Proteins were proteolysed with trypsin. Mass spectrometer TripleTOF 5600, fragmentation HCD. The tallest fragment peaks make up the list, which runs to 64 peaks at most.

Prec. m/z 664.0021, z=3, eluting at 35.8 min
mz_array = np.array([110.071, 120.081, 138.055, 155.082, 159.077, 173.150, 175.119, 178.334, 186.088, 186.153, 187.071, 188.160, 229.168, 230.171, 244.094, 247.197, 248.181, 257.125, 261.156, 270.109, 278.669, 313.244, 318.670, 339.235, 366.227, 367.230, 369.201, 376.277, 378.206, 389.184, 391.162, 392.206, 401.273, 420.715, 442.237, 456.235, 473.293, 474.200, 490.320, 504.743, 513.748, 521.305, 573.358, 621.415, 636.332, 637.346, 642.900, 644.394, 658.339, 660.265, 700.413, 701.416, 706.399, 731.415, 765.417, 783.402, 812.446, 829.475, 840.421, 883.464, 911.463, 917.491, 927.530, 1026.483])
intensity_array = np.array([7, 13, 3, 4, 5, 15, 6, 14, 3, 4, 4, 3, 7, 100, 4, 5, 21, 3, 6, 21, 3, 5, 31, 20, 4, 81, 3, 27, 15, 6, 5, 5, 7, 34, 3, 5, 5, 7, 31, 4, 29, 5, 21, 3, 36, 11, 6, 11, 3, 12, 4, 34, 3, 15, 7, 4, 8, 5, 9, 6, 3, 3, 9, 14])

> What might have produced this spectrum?
* [TMT6plex]-HPGDFGADAQGAM[Oxidation]NK[TMT6plex]: confident, 99%

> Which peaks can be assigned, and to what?
y1 (376.277); y2 (490.320); y5 (765.417); b1 (367.230); b3 (521.305); b3^2+ (261.156); b4 (636.332); b4^2+ (318.670); b5 (783.402); b5^2+ (392.206); b6 (840.421); b6^2+ (420.715); b7 (911.463); b7^2+ (456.235); b8 (1026.483); b8^2+ (513.748); y2-17 (473.293); y3-64 (573.358); y4-64 (644.394); y5-64 (701.416); y6-64 (829.475); b8-18^2+ (504.743); a1 (339.235); a7 (883.464); int. PG (155.082); int. AD-28 (159.077); int. QG (186.088); int. AD (187.071); int. GAD (244.094); int. AQG (257.125); int. PGD (270.109); int. DFGA (391.162); int. PGDFG (474.200); Imm-H (110.071); Imm-F (120.081); cleaved tag (230.171)

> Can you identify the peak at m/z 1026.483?
mz=1026.483; ion=b8; description=the first 8 residues (HPGDFGAD), charge 1+

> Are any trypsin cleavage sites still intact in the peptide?
None present.

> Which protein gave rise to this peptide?
Myoglobin (MB, P02144), residues 120 to 134.